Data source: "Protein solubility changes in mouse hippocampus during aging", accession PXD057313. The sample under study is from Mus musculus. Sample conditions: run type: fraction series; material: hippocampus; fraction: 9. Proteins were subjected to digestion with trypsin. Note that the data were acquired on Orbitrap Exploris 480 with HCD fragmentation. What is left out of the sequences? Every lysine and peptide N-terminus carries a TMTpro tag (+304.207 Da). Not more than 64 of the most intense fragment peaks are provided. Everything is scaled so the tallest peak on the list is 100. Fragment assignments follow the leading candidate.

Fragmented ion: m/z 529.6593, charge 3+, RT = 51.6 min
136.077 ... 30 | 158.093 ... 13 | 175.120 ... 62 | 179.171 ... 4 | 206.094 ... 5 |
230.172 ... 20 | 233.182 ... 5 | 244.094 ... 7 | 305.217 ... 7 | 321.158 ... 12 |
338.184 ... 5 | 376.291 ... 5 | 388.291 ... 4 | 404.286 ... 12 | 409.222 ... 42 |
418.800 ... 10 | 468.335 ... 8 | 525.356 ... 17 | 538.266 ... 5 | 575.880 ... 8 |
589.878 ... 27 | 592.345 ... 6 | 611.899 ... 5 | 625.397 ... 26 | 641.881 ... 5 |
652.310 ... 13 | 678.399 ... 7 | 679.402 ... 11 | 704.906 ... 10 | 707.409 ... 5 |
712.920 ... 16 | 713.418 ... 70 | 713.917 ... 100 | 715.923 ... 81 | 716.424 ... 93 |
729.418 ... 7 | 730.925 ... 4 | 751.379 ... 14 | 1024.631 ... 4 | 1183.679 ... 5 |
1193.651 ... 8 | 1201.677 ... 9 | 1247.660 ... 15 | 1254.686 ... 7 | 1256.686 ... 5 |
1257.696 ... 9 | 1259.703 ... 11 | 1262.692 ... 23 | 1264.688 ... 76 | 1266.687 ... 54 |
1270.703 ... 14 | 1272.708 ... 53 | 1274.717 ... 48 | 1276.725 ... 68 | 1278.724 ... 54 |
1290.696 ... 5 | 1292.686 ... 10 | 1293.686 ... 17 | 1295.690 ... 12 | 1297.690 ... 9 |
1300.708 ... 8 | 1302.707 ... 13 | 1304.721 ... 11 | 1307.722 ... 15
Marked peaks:
175.120: y(1)
338.184: y(2)
409.222: y(3)
538.266: y(4)
652.310: y(5)
751.379: y(6)
1183.679: y(7)
592.345: y(7)++
404.286: b(1)
418.800: b(2)++
468.335: b(3)++
525.356: b(4)++
589.878: b(5)++
625.397: b(6)++
158.093: y(1)-NH3
321.158: y(2)-NH3
376.291: a(1)
136.077: imm(Y)
305.217: tag ion
Candidate peptides: {"VKVNEAYR": "secure, 99%"}
Elemental formula: C59[13C]14H121N15[15N]4O19
Calculated mass: 1585.9437 Da
Mass error: +7.8 ppm
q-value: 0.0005
Precursor neutral mass: 1585.956 Da